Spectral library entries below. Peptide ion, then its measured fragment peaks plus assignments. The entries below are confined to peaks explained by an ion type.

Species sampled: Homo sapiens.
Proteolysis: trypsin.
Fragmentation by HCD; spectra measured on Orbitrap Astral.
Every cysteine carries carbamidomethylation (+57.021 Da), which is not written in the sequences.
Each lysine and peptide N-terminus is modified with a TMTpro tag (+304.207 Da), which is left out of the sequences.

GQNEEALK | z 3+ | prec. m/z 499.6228
* 305.214 -> 11 "intact tag"
* 362.234 -> 30 "b1"
* 451.319 -> 100 "y1"
* 462.299 -> 15 "a2"
* 490.292 -> 54 "b2"
* 564.404 -> 34 "y2"
* 576.341 -> 6 "a3"
* 604.337 -> 58 "b3"
* 635.439 -> 18 "y3"
* 716.349 -> 7 "b4-NH3"
* 733.377 -> 37 "b4"
* 746.468 -> 6 "y4-H2O"
* 764.479 -> 11 "y4"
* 862.419 -> 16 "b5"
* 933.454 -> 30 "b6"
Reliability: 0.99

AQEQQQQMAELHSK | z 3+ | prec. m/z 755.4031
* 110.071 -> 46 "immonium H"
* 201.087 -> 5 "internal-AE"
* 225.097 -> 8 "internal-HS"
* 240.097 -> 21 "internal-QE-H2O"
* 251.150 -> 8 "internal-LH"
* 257.124 -> 18 "internal-QQ"
* 258.108 -> 8 "internal-QE"
* 305.214 -> 14 "intact tag"
* 329.204 -> 17 "y3-H2O++"
* 338.208 -> 23 "y3++"
* 376.253 -> 27 "b1"
* 385.181 -> 7 "internal-QQQ"
* 451.319 -> 34 "y1"
* 476.320 -> 4 "a2"
* 504.309 -> 37 "b2"
* 520.340 -> 7 "y2-H2O"
* 538.352 -> 100 "y2"
* 605.355 -> 5 "a3"
* 633.352 -> 37 "b3"
* 675.411 -> 47 "y3"
* 733.421 -> 4 "a4"
* 761.411 -> 58 "b4"
* 788.492 -> 18 "y4"
* 889.470 -> 36 "b5"
* 917.538 -> 6 "y5"
* 988.574 -> 12 "y6"
* 1017.529 -> 16 "b6"
* 1101.611 -> 5 "y7-H2O"
* 1119.612 -> 9 "y7"
* 1145.589 -> 9 "b7"
* 1476.705 -> 7 "b10"
* 1589.790 -> 5 "b11"
Reliability: 0.99

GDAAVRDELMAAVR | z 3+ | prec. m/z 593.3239
* 158.092 -> 21 "y1-NH3"
* 175.118 -> 100 "y1"
* 305.213 -> 18 "intact tag"
* 477.260 -> 37 "b2"
* 522.266 -> 14 "y9-NH3++"
* 547.304 -> 19 "y5"
* 559.792 -> 50 "b8++"
* 616.330 -> 25 "b9++"
* 619.340 -> 14 "b4"
* 651.352 -> 85 "y12++"
* 681.849 -> 19 "b10++"
* 717.371 -> 24 "b11++"
* 752.893 -> 52 "b12++"
* 904.457 -> 35 "y8"
* 1142.593 -> 42 "y10-NH3"
Reliability: 0.99

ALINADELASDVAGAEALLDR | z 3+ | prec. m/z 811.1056
* 112.087 -> 12 "immonium R-NH3"
* 175.119 -> 78 "y1"
* 185.128 -> 15 "internal-LA"
* 186.088 -> 15 "internal-NA"
* 187.073 -> 16 "internal-AD"
* 217.082 -> 12 "internal-DE-CO"
* 227.174 -> 12 "internal-LI"
* 245.077 -> 43 "internal-DE"
* 301.114 -> 16 "internal-NAD"
* 316.115 -> 22 "internal-ADE"
* 329.144 -> 21 "internal-AGAE"
* 376.251 -> 41 "b1"
* 430.159 -> 20 "internal-NADE"
* 489.336 -> 88 "b2"
* 587.349 -> 21 "y5"
* 602.421 -> 81 "b3"
* 716.394 -> 15 "y6"
* 716.463 -> 36 "b4"
* 787.498 -> 43 "b5"
* 844.453 -> 100 "y8"
* 902.525 -> 29 "b6"
* 915.492 -> 68 "y9"
* 1014.559 -> 15 "y10"
* 1031.569 -> 83 "b7"
* 1126.657 -> 13 "b8-H2O"
* 1129.593 -> 16 "y11"
* 1216.620 -> 12 "y12"
* 1217.614 -> 16 "y12 isotope"
* 1269.642 -> 11 "y13-H2O"
Reliability: 0.99